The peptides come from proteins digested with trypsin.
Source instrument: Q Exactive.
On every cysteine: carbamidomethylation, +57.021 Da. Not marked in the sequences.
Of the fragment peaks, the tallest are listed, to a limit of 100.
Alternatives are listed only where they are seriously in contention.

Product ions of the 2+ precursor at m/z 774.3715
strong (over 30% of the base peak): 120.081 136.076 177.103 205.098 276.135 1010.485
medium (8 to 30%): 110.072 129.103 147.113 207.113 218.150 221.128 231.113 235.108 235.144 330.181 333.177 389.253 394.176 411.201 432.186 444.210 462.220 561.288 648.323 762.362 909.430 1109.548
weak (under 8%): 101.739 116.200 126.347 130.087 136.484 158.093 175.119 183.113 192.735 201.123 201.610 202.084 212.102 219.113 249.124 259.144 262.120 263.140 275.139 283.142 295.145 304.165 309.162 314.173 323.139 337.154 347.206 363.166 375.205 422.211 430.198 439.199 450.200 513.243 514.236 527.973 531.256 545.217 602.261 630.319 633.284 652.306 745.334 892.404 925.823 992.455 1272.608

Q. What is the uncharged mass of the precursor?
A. Computed: 1546.728 Da. Method: (m/z − 1.00728) × 2.

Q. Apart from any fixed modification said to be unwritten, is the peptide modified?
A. No.

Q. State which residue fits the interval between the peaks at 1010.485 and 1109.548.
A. The step is 99.063; valine (V) has residue mass 99.068 and matches it.

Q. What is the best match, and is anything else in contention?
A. GFAYVTFNSVEDAK, 0.99

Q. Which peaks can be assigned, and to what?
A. 120.081 -> imm(F) | 129.103 -> y1-18 | 130.087 -> y1-17 | 136.076 -> imm(Y) | 147.113 -> y1 | 177.103 -> a2 | 201.123 -> y2-17 | 202.084 -> NS internal | 205.098 -> b2 | 207.113 -> AY-28 internal | 218.150 -> y2 | 219.113 -> FA internal | 221.128 -> TF-28 internal | 231.113 -> TF-18 internal | 235.108 -> AY internal | 235.144 -> YV-28 internal | 249.124 -> TF internal | 262.120 -> FN internal | 263.140 -> YV internal | 276.135 -> b3 | 333.177 -> y3 | 363.166 -> TFN internal | 411.201 -> a4 | 439.199 -> b4 | 444.210 -> y4-18 | 450.200 -> TFNS internal | 462.220 -> y4 | 561.288 -> y5 | 648.323 -> y6 | 745.334 -> y7-17 | 762.362 -> y7 | 892.404 -> y8-17 | 909.430 -> y8 | 1010.485 -> y9 | 1109.548 -> y10 | 1272.608 -> y11

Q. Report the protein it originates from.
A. Nuclear localization sequence binding protein (NCU03092, Q7SCZ4), residues 326 to 339.

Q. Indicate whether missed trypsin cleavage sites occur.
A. Zero missed sites.

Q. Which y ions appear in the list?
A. y1, y2, y3, y4, y5, y6, y7, y8, y9, y10 and y11.